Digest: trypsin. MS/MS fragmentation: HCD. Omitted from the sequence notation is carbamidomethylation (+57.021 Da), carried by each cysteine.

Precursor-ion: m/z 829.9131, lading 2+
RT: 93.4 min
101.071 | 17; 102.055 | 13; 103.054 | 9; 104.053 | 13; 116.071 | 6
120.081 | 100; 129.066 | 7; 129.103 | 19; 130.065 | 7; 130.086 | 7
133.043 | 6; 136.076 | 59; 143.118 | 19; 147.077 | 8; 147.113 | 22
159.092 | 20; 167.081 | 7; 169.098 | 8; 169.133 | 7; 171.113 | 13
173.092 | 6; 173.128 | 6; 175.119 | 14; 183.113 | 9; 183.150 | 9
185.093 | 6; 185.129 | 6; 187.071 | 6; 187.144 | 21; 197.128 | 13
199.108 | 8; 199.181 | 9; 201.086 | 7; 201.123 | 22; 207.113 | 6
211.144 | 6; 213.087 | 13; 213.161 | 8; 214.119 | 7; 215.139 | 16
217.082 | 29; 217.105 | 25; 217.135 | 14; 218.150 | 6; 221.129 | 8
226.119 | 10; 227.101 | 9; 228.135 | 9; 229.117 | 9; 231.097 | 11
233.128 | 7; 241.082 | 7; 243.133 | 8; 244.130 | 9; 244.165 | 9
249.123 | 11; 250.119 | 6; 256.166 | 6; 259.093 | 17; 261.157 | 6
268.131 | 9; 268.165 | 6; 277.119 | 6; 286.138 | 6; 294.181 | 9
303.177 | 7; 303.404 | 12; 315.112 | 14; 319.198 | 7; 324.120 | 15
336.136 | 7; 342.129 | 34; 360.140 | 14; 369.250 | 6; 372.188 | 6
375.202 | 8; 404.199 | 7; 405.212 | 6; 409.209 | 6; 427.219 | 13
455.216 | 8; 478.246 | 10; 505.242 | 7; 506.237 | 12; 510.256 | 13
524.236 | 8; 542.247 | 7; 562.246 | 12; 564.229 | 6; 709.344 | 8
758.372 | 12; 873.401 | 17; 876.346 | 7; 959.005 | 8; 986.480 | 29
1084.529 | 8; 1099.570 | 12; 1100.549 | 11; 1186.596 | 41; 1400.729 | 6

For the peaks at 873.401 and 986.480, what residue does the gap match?
The difference is 113.079, which corresponds to leucine or isoleucine (L/I), residue mass 113.084.

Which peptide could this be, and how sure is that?
EETISLIDTFSEFK, probability 99%

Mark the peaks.
120.08	imm. F
1186.60	y10
342.13	b3-H2O
986.48	y8
147.11	y1
129.10	y1-H2O
873.40	y7
259.09	b2
360.14	b3
510.26	y4
102.06	a1
1099.57	y9
758.37	y6
231.10	a2
294.18	y2
455.22	b4-H2O
130.09	y1-NH3
241.08	b2-H2O
542.25	b5-H2O
1400.73	y12
405.21	y3-H2O